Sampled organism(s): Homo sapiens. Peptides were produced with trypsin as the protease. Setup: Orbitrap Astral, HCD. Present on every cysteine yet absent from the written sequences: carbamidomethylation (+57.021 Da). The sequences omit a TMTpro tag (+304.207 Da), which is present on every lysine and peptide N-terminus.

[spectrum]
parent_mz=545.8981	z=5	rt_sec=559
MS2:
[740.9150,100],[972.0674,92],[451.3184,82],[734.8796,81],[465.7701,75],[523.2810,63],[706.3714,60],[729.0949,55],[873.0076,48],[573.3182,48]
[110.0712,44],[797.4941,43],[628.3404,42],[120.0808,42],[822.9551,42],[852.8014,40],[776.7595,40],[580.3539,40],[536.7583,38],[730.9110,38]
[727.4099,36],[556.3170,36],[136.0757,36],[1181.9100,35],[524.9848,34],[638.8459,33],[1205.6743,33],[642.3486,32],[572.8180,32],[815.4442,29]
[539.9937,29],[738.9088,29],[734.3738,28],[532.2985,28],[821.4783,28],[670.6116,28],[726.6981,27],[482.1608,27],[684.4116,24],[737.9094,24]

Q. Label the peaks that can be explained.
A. imm(H) (110.07); imm(F) (120.08); imm(Y) (136.08); y1 (451.32); y6 2+ (465.77); y7 2+ (523.28); b6 2+ (532.30); y8 2+ (572.82); b8 2+ (642.35); b9 2+ (706.37); b10 2+ (734.88); b4 (797.49)

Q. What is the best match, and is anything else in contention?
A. VFFVHEGYQGLVDGGDHIK 99%